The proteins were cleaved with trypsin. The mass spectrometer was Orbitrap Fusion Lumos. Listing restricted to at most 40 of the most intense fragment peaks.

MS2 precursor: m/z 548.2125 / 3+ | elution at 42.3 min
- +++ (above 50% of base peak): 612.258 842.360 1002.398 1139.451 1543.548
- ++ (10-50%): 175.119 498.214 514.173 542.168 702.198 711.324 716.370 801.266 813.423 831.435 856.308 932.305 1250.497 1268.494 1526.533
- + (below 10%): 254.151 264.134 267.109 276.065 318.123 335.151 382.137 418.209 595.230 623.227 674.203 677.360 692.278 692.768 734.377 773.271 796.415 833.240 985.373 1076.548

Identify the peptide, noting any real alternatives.
VC(+57.02)DEHC(+57.02)MVNYC(+57.02)R (confidence 0.99)

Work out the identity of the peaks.
175.119 y(1)
267.109 int(EH)
276.065 int(C(+57.02)D)
318.123 y(2)-17
335.151 y(2)
382.137 int(DEH)
498.214 y(3)
542.168 int(C(+57.02)DEH)
595.230 y(4)-17
612.258 y(4)
623.227 b(5)-18
711.324 y(5)
773.271 a(6)
801.266 b(6)
842.360 y(6)
932.305 b(7)
985.373 y(7)-17
1002.398 y(7)
1139.451 y(8)
1250.497 y(9)-18
1268.494 y(9)
1526.533 y(11)-17
1543.548 y(11)

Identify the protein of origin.
EF-hand domain-containing family member C2 (g.39565, A0A1B6GT53, Cuerna arida), residues 359 to 370 (shared; other genes: 1).

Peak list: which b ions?
b6 and b7.

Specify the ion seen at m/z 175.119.
m/z 175.119 corresponds to y(1), i.e. the last residue (R), charge 1+.